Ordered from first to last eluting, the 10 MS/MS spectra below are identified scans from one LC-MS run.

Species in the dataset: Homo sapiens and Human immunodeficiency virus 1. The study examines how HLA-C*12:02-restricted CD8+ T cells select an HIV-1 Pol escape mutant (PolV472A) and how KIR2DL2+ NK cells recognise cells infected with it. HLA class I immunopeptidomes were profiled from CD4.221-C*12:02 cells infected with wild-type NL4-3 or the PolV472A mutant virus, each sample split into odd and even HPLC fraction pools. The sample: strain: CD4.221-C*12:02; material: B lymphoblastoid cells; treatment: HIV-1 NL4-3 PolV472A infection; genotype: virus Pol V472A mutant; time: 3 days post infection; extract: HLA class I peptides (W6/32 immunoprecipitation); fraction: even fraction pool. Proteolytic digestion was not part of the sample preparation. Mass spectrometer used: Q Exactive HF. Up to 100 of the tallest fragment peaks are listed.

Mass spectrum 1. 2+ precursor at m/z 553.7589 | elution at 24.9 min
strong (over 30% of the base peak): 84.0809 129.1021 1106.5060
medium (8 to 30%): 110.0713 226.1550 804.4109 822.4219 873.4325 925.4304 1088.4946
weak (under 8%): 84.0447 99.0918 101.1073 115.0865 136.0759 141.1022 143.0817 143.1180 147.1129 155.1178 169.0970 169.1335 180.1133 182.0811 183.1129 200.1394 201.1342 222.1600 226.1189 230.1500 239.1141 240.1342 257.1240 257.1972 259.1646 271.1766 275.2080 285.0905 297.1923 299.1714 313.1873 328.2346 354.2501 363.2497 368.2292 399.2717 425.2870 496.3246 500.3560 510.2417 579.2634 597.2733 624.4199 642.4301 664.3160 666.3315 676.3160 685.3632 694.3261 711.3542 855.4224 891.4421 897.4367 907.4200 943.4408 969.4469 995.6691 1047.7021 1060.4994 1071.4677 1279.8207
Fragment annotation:
- 182.08: y1 +Y
- 285.09: y2 +C
- 969.45: y8
- 239.11: b2 +HT
- 510.24: b4 +RD
- 597.27: b5 +S
- 694.33: b6 +P
- 822.42: b7 +K
- 925.43: b8 +C
- 579.26: b5-H2O
- 676.32: b6-H2O
- 804.41: b7-H2O
- 907.42: b8-H2O
- 666.33: a6
- 897.44: a8
- 1106.51: precursor
- 313.19: internal-SPK
- 84.08: imm(K-NH3)
- 101.11: imm(K)
- 110.07: imm(H)
- 136.08: imm(Y)
Candidate: HTRDSPKCY (confidence 0.90)
Chemical formula: C46H71N15O15S; Explained intensity: 48%; Backbone bonds with an ion: 7 of 8; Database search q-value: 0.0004; Protein's organism: Homo sapiens

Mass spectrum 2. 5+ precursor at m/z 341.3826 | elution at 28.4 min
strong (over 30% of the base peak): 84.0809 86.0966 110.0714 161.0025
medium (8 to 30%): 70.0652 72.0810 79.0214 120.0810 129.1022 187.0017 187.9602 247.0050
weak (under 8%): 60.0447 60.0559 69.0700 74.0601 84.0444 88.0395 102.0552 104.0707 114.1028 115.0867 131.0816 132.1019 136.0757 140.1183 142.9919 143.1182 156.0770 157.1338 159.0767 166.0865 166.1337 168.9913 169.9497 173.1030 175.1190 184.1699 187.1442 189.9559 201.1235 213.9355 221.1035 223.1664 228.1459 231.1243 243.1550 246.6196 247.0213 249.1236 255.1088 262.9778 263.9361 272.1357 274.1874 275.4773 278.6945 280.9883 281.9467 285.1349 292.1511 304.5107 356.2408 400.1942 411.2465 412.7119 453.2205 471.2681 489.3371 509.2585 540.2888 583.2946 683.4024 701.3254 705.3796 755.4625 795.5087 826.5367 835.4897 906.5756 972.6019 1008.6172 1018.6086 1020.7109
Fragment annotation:
- 175.12: y1 +R
- 274.19: y2 +V
- 411.25: y3 +H
- 540.29: y4 +E
- 412.71: y6²⁺ +HF
- 275.48: y6³⁺
- 272.14: b2 +DR
- 400.19: b3 +Q
- 255.11: b2-NH3
- 88.04: a1
- 72.08: imm(V)
- 74.06: imm(T)
- 84.04: imm(E-H2O)
- 84.08: imm(K-NH3)
- 86.10: imm(L/I)
- 102.06: imm(E)
- 110.07: imm(H)
- 120.08: imm(F)
Candidate: DRQHTLKHFEHVR (confidence 0.99)
Chemical formula: C74H115N27O20; Explained intensity: 33%; Backbone bonds with an ion: 7 of 12; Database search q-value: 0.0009; Protein's organism: Homo sapiens

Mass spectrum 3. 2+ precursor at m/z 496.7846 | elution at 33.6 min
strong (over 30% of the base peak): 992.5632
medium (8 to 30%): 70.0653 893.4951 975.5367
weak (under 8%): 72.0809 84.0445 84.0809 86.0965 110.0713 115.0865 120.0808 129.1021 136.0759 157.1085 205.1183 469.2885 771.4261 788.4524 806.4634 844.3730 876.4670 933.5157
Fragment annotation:
- 205.12: y2 +SV
- 469.29: b5
- 788.45: b7 +YR
- 771.43: b7-NH3
- 992.56: precursor
- 72.08: imm(V)
- 86.10: imm(L/I)
- 136.08: imm(Y)
Candidate: RAAGLYRSV (confidence 0.85)
Chemical formula: C43H73N15O12; Explained intensity: 63%; Backbone bonds with an ion: 2 of 8; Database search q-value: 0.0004; Protein's organism: Homo sapiens

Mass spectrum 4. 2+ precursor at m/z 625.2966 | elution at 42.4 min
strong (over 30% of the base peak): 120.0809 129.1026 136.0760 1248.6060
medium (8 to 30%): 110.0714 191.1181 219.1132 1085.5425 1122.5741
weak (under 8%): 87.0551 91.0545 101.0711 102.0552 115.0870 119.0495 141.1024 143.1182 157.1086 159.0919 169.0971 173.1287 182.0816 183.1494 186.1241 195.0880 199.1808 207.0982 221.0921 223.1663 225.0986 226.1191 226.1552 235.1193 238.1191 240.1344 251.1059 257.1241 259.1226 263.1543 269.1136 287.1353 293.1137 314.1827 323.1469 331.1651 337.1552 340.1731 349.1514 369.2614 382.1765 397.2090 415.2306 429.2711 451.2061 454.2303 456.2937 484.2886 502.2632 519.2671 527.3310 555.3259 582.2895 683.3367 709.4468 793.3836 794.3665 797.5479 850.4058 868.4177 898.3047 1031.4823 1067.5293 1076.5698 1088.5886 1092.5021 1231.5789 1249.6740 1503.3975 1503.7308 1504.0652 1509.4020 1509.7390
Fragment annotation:
- 182.08: y1 +Y
- 269.11: y2 +S
- 397.21: y3 +K
- 454.23: y4 +G
- 582.29: y6 +GA
- 683.34: y7 +T
- 868.42: y9 +GQ
- 1031.48: y10 +Y
- 219.11: b2 +FA
- 382.18: b3 +Y
- 251.11: y2-H2O
- 793.38: y8-H2O
- 794.37: y8-NH3
- 850.41: y9-H2O
- 191.12: a2
- 287.14: internal-GQT
- 314.18: internal-GAGK
- 349.15: internal-YGQ
- 101.07: imm(Q)
- 120.08: imm(F)
- 136.08: imm(Y)
Candidate: FAYGQTGAGKSY (confidence 0.99)
Chemical formula: C57H80N14O18; Explained intensity: 32%; Backbone bonds with an ion: 8 of 11; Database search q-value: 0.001

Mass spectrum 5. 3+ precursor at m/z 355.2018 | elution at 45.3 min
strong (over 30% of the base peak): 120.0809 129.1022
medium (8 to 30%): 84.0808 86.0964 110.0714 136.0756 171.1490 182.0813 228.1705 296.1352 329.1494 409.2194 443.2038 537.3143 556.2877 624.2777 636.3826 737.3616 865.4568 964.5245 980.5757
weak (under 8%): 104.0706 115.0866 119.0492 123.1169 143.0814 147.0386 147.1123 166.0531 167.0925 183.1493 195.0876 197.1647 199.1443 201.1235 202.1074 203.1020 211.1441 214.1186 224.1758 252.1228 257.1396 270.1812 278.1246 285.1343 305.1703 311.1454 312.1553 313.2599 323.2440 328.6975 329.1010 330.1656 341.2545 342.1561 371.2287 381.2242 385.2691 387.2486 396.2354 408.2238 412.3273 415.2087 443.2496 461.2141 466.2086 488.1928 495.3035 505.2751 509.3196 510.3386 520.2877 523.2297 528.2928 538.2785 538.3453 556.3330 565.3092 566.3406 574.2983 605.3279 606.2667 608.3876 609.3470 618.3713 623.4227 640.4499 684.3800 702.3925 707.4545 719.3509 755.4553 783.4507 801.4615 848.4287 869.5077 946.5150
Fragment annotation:
- 182.08: y1 +Y
- 329.15: y2 +F
- 466.21: y3 +H
- 523.23: y4 +G
- 624.28: y5 +T
- 737.36: y6 +I
- 865.46: y7 +K
- 964.52: y8 +V
- 199.14: b2 +VV
- 606.27: y5-H2O
- 719.35: y6-H2O
- 848.43: y7-NH3
- 946.52: y8-H2O
- 171.15: a2
- 278.12: internal-TGH-H2O
- 296.14: internal-TGH
- 341.25: internal-VKI
- 342.16: internal-GHF
- 409.22: internal-ITGH
- 443.20: internal-TGHF
- 84.08: imm(K-NH3)
- 86.10: imm(L/I)
- 110.07: imm(H)
- 120.08: imm(F)
- 136.08: imm(Y)
Candidate: VVKITGHFY (confidence 0.99)
Chemical formula: C52H78N12O12; Explained intensity: 47%; Backbone bonds with an ion: 8 of 8; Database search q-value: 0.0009; Protein's organism: Homo sapiens

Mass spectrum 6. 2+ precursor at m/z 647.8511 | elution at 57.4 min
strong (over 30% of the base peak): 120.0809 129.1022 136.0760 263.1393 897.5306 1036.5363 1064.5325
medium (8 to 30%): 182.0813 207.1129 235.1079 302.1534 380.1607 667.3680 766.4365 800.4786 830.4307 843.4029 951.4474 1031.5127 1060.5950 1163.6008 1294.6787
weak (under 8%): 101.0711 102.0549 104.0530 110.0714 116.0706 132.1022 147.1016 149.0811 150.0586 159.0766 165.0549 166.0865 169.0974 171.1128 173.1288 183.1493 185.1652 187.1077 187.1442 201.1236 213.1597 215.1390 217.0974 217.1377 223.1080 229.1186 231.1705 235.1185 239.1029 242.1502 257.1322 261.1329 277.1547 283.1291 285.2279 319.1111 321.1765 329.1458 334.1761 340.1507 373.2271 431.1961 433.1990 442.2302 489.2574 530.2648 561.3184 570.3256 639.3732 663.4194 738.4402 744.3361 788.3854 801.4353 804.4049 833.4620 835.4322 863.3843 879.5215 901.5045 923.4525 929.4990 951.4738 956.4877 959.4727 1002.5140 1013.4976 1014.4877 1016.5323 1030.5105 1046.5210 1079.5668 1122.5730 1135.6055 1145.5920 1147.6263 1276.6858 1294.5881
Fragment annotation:
- 132.10: y1 +L
- 231.17: y2 +V
- 663.42: y5 +RYL
- 800.48: y6 +H
- 897.53: y7 +P
- 1060.60: y8 +Y
- 1147.63: y9 +S
- 235.11: b2 +FS
- 788.39: b6
- 951.45: b7 +Y
- 1064.53: b8 +L
- 1163.60: b9 +V
- 213.16: y2-H2O
- 217.10: b2-H2O
- 380.16: b3-H2O
- 1046.52: b8-H2O
- 1145.59: b9-H2O
- 207.11: a2
- 923.45: a7
- 1036.54: a8
- 1135.61: a9
- 235.12: internal-PH
- 277.15: internal-YL
- 667.37: internal-PHRYL
- 766.44: internal-PHRYLV
- 110.07: imm(H)
- 120.08: imm(F)
- 136.08: imm(Y)
Candidate: FSYPHRYLVL (confidence 0.99)
Chemical formula: C64H91N15O14; Explained intensity: 53%; Backbone bonds with an ion: 9 of 9; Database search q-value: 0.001; Protein's organism: Homo sapiens

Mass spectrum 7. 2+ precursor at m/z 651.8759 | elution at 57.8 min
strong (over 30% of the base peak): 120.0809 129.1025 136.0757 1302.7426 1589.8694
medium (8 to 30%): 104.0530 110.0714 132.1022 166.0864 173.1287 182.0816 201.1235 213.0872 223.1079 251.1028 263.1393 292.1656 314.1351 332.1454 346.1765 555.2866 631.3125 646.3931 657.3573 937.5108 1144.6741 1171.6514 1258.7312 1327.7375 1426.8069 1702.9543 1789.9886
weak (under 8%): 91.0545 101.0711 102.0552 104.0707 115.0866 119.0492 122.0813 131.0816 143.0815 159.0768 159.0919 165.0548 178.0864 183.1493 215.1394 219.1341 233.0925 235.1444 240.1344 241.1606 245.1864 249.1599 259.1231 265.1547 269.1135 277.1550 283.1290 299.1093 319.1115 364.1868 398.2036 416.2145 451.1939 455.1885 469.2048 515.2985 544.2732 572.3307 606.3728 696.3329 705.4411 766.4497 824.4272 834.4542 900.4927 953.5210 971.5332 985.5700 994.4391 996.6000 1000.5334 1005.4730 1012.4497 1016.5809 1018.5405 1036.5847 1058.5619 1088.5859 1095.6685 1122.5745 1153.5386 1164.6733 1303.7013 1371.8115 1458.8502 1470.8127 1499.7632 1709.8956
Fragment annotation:
- 132.10: y1 +L
- 245.19: y2 +L
- 646.39: y5 +KWS
- 1016.58: y8 +EQI
- 1144.67: y9 +K
- 159.08: b2 +SA
- 416.21: b4 +KE
- 544.27: b5 +Q
- 657.36: b6 +I
- 971.53: b8 +KW
- 1058.56: b9 +S
- 1171.65: b10 +L
- 398.20: b4-H2O
- 953.52: b8-H2O
- 131.08: a2
- 1302.74: precursor
- 101.07: imm(Q)
- 102.06: imm(E)
- 159.09: imm(W)
Candidate: SAKEQIKWSLL (confidence 0.90)
Chemical formula: C60H99N15O17; Explained intensity: 16%; Backbone bonds with an ion: 8 of 10; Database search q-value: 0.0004
Probably mixed in: YSIYVYKVLKQVHPDT, charge 3, m/z 651.69; its peaks: b2 251.10, y3 332.15, b3 364.19, y4 469.20, y6 696.33, y7 824.43, y8 937.51, y9 1036.58, y10 1164.67, y11 1327.74, y12 1426.81, y13 1589.87, y14 1702.95, y15 1789.99

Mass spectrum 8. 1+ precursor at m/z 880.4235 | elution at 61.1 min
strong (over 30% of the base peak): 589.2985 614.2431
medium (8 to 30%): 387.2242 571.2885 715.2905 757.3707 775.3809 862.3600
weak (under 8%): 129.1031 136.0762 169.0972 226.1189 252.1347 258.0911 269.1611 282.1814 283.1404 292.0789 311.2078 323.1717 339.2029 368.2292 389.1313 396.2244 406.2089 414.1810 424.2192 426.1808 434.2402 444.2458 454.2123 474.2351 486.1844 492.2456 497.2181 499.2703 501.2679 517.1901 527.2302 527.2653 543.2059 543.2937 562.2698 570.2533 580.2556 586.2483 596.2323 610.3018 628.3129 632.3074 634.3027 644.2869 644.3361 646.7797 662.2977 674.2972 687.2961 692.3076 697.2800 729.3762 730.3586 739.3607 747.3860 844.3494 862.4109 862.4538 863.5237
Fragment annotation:
- 387.22: y4
- 444.25: y5 +G
- 501.27: y6 +G
- 632.31: y7 +M
- 662.30: b7
- 775.38: b8 +I
- 644.29: b7-H2O
- 757.37: b8-H2O
- 634.30: a7
- 747.39: a8
- 862.41: precursor-H2O
Candidate: FTMGGPAIS (confidence 0.90)
Chemical formula: C39H61N9O12S; Explained intensity: 17%; Backbone bonds with an ion: 6 of 8; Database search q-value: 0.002; Protein's organism: Homo sapiens
Probably mixed in: MGCPPGATF, charge 1, m/z 880.37; its peaks: b3 292.08, b4 389.13, b5 486.18, y5 492.25, b6 543.21, y6 589.30, b7 614.24, y7 692.31, b8 715.29

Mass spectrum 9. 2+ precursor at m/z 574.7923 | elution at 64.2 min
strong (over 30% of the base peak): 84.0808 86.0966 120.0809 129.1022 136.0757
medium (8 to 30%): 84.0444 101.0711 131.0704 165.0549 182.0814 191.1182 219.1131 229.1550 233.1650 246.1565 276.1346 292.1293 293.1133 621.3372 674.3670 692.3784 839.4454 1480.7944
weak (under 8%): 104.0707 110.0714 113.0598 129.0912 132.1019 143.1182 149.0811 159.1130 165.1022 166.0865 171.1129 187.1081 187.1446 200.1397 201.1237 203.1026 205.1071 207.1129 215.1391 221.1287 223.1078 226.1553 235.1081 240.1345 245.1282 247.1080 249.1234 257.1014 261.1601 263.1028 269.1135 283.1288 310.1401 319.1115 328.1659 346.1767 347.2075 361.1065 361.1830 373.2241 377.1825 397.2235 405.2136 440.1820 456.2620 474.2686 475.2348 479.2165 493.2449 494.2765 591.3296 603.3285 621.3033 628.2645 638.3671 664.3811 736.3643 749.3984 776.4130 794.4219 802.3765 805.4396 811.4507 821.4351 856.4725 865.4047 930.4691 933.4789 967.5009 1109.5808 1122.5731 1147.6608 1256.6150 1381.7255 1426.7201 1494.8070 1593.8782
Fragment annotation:
- 182.08: y1 +Y
- 310.14: y2 +Q
- 802.38: y6
- 930.47: y7 +K
- 219.11: b2 +FA
- 347.21: b3 +K
- 591.33: b5 +PF
- 692.38: b6 +T
- 839.45: b7 +F
- 967.50: b8 +Q
- 292.13: y2-H2O
- 293.11: y2-NH3
- 440.18: y3-NH3
- 674.37: b6-H2O
- 821.44: b7-H2O
- 191.12: a2
- 664.38: a6
- 811.45: a7
- 328.17: internal-PFT-H2O
- 346.18: internal-PFT
- 373.22: internal-KPF
- 377.18: internal-TFQ
- 474.27: internal-KPFT
- 493.24: internal-PFTF
- 621.30: internal-PFTFQ
- 84.04: imm(Q-NH3)
- 84.08: imm(K-NH3)
- 101.07: imm(Q)
- 120.08: imm(F)
- 136.08: imm(Y)
Candidate: FAKPFTFQY (confidence 0.99)
Chemical formula: C59H77N11O13; Explained intensity: 49%; Backbone bonds with an ion: 6 of 8; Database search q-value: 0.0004; Protein's organism: Homo sapiens

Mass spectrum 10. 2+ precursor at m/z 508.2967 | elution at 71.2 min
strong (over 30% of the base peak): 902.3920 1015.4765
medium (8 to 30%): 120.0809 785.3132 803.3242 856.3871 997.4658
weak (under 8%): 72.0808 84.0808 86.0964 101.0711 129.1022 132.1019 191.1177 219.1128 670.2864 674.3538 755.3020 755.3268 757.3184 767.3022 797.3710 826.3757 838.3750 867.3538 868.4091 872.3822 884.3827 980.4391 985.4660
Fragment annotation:
- 132.10: y1 +L
- 674.35: b6
- 72.08: imm(V)
- 84.08: imm(K-NH3)
- 86.10: imm(L/I)
Candidate: KAM(ox)DVLPIL (confidence 0.90)
Chemical formula: C46H82N10O13S; Explained intensity: 6%; Backbone bonds with an ion: 2 of 8; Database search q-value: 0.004; Protein's organism: Homo sapiens